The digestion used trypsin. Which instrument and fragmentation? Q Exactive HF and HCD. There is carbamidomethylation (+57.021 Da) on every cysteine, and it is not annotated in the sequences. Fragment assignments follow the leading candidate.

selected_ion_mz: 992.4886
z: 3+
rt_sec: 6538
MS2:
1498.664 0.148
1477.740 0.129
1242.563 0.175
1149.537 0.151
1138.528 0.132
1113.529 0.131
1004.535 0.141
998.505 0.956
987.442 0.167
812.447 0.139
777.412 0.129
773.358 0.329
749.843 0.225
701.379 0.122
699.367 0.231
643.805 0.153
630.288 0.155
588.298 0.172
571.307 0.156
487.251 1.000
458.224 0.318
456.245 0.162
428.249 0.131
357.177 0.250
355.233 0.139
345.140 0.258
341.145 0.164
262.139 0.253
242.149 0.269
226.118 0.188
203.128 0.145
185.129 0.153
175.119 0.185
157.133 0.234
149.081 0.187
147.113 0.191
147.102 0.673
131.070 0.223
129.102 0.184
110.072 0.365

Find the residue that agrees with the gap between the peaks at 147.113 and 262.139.
The distance between the peaks is 115.026, which fits the residue mass of aspartate (D), 115.027.

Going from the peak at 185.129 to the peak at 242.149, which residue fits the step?
The spacing of 57.020 matches glycine (G), whose residue mass is 57.021.

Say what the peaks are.
  147.113 y1
  262.139 y2
  487.251 y4
  588.298 y5
  701.379 y6
  1149.537 y10
  643.805 y11(2+)
  1498.664 y13
  749.843 y13(2+)
  185.129 b2
  242.149 b3
  357.177 b4
  456.245 b5
  777.412 b8
  1004.535 b10
  1477.740 b15
  129.102 y1-H2O
  157.133 a2
  428.249 a5
  226.118 internal PQ
  341.145 internal PQD
  110.072 H immonium

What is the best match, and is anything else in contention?
- ALGDVLAHQVGVTSEPDHSTMELTPQDK | very high